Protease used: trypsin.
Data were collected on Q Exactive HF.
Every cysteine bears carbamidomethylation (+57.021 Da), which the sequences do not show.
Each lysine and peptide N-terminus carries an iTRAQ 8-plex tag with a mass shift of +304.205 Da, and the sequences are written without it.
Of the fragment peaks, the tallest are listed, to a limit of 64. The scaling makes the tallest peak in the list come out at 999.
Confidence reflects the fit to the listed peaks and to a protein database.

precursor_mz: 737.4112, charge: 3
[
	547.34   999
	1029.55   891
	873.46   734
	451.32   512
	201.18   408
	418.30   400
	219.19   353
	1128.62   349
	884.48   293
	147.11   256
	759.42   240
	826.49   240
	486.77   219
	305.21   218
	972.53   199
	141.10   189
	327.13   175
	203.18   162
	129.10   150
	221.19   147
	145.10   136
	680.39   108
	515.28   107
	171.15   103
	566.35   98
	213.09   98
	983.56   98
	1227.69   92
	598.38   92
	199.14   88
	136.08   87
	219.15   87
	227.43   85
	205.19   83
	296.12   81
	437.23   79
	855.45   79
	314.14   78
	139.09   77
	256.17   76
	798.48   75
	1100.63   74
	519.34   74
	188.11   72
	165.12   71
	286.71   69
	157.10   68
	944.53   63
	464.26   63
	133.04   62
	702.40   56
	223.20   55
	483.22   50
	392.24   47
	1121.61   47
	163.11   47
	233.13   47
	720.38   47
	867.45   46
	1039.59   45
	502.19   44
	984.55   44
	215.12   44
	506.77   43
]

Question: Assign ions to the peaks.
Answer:
VG-CO internal: 129.10
VG internal: 157.10
VV-CO internal: 171.15
VV internal: 199.14
PD internal: 213.09
VGV internal: 256.17
cleaved tag: 305.21
PDN internal: 327.13
b1: 418.30
y1: 451.32
PDNVG internal: 483.22
a2: 519.34
b2: 547.34
y2: 566.35
y3: 680.39
y4-NH3: 720.38
b4: 759.42
b5-H2O: 855.45
y5-NH3: 867.45
b5: 873.46
y5: 884.48
a6: 944.53
b6: 972.53
y6: 983.56
b7: 1029.55
a8: 1100.63
b8: 1128.62
b9: 1227.69

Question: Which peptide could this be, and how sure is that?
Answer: LEPDNVGVVVFGNDK
Match probability: 99%

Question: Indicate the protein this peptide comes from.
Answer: ATP synthase subunit alpha (ATP5F1A, A0A452EN82), residues 109 to 123; the same sequence is also encoded elsewhere (other genes: 2).

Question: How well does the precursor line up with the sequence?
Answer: The theoretical value, m/z 737.4141, yields a relative error of -3.9 ppm.